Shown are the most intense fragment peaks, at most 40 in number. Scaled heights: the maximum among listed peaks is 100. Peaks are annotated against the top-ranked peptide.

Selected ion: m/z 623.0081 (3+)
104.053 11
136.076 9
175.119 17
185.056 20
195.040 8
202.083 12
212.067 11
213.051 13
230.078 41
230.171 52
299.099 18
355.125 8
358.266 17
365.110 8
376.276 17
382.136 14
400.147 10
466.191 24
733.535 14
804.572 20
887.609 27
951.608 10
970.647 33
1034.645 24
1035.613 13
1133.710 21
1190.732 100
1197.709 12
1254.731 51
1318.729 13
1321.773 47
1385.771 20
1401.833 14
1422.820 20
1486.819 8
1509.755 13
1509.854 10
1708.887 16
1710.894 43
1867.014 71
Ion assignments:
175.119 y1 +R
466.191 y3 +C[Carbamidomethyl]M
1509.755 y10
358.266 b1 +[TMT6plex]-K
1401.833 b8
1867.014 parent
104.053 immonium M
230.171 intact tag
First choice: [TMT6plex]-KLQAQMK[TMT6plex]DC[Carbamidomethyl]MR
Reliability: 30%
Other candidates: K[TMT6plex]LQAQMK[TMT6plex]DC[Carbamidomethyl]MR, probability 15%
Neutral mass: 1866.002 Da

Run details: Taxon: Homo sapiens. Experimental condition: strain: iPSC line with NKX2-1 GFP and SFTPC tdTomato reporters; material: iPSC-derived alveolar epithelial type 2 cells; genotype: doxycycline-inducible KRAS G12D in AAVS1; extract: whole proteome; tmt mix: doxycycline vs vehicle. Proteolysis: trypsin. The peptides were measured on Q Exactive HF-X. Peaks come from MaxQuant's processed lists, in which most multiply charged fragments are given as 1+.